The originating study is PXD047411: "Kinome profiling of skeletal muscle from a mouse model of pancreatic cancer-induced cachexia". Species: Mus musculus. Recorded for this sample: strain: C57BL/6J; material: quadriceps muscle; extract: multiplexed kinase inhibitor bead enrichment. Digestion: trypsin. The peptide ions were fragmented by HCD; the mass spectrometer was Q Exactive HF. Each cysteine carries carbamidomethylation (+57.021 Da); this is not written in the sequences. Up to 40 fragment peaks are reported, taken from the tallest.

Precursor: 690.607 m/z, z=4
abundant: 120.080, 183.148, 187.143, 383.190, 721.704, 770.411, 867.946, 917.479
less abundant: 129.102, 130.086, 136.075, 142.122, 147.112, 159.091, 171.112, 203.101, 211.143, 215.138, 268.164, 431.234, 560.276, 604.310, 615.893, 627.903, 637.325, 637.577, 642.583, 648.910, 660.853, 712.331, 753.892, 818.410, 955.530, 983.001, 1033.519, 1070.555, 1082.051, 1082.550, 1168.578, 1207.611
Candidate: LTPIGDPTMVVEWLHDGKPLEAANR (almost certain, 99%)
Modifications: none
Elemental formula: C123H195N33O37S
Theoretical neutral mass: 2758.4112 Da
Cleavages seen: 15 of 24
Source protein: Titin (Ttn, A2ASS6)
Position in protein: 1732-1756
Peak labels: W immonium 159.091, IG internal 171.112, PI-CO internal 183.148, a2 187.143, PI internal 211.143, b2 215.138, PIG internal 268.164, PIGD internal 383.190, y4 431.234, y5 560.276, y11++ 604.310, y12++ 660.853, y19+++ 721.704, y13++ 753.892, y7 770.411, y14++ 818.410, y15++ 867.946, y16++ 917.479, y9 955.530, y17++ 983.001, y18++ 1033.519, y10 1070.555, y19++ 1082.051, y19++ M+1 1082.550, y11 1207.611